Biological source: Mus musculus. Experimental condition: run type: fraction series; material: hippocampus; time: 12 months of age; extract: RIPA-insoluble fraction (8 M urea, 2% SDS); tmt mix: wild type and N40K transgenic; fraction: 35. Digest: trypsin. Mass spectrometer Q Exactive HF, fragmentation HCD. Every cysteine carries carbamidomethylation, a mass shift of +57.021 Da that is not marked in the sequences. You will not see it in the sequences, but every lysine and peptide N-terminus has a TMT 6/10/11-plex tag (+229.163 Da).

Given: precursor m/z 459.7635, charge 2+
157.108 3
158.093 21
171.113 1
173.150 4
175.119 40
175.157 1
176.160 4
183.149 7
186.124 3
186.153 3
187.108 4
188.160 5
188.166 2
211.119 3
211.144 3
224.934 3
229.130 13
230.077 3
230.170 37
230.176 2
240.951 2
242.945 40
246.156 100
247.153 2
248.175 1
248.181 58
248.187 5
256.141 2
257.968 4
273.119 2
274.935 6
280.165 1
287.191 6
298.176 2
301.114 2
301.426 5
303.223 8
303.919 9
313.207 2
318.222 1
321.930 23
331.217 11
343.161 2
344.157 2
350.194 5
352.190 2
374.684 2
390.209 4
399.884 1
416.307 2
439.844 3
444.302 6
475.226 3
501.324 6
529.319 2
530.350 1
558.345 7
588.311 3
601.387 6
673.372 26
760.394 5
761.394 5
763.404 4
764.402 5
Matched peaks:
  175.119 y1 +R
  246.156 y2 +A
  475.226 y5 +GGD
  588.311 y6 +L
  331.217 b1 +T
  444.302 b2 +L
  501.324 b3 +G
  558.345 b4 +G
  673.372 b5 +D
  157.108 y1-H2O
  158.093 y1-NH3
  229.130 y2-NH3
  344.157 y3-NH3
  303.223 a1
  416.307 a2
  530.350 a4
  171.113 internal LG
  230.077 internal GGD
  301.114 internal GGDA
  343.161 internal LGGD
  230.170 cleaved tag
Top candidate: TLGGDAR (prob. 99%)
PTMs: only the fixed ones | Share of listed intensity explained: 54% | Cleavages seen: 6 of 6 | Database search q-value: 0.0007 | Precursor neutral mass: 917.512 Da